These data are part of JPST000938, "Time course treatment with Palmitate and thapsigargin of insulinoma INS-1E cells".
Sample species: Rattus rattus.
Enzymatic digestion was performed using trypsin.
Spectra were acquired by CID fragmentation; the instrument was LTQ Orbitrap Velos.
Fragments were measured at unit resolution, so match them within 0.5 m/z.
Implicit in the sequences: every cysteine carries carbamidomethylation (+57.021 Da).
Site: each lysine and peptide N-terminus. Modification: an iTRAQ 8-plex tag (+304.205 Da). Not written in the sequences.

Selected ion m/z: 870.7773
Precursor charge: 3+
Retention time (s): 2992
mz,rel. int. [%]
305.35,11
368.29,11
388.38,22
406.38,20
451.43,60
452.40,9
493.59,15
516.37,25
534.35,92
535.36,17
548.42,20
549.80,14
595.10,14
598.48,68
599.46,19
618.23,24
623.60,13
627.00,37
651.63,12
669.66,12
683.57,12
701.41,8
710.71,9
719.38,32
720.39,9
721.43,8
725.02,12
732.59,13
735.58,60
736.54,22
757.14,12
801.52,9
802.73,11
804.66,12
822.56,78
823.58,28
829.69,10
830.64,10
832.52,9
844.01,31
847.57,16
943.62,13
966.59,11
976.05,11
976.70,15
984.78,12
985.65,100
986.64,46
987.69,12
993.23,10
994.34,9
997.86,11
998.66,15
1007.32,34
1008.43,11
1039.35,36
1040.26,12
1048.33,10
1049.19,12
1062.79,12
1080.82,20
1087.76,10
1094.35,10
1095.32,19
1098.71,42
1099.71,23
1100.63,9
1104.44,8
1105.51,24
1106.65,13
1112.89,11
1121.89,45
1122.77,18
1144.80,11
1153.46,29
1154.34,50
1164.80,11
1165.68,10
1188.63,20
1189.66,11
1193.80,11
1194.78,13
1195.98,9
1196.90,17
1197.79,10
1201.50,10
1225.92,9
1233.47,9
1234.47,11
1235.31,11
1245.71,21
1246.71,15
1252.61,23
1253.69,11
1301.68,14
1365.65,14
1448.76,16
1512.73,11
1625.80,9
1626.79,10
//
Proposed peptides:
1. TQPTDEEM[+15.9949]LFIYSHFK (prob. 99%)
Modified residues: oxidation on M8
Formula: C105[13C]14H180N26[15N]2O35S
Theoretical neutral mass: 2609.3297 Da
Intensity explained: 55%
Bonds covered: 13 of 15
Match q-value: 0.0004
Protein: Acyl-CoA-binding protein (Dbi, P11030)
Residues: 18-33
Measured neutral mass: 2609.310 Da
Residues the ladder does not order: P3-T4
Explained peaks:
y3^2	368.29
b1	406.38
y1	451.43
y1 13C	452.40
y5^2	493.59
b2-H2O	516.37
b2	534.35
b2 13C	535.36
y2	598.48
y2 13C	599.46
y7^2	623.60
b8^2	627.00
b9^2	683.57
b4	732.59
y3	735.58
y3 13C	736.54
b10^2	757.14
y4	822.56
y4 13C	823.58
b5	847.57
y5	985.65
y5 13C	986.64
b14^2	1007.32
y14^2	1039.35
b15^2	1080.82
y6	1098.71
y6 13C	1099.71
b7	1105.51
b7 13C	1106.65
y7	1245.71
y7 13C	1246.71
b8	1252.61
b8 13C	1253.69
b9	1365.65
b10	1512.73
b11	1625.80
b11 13C	1626.79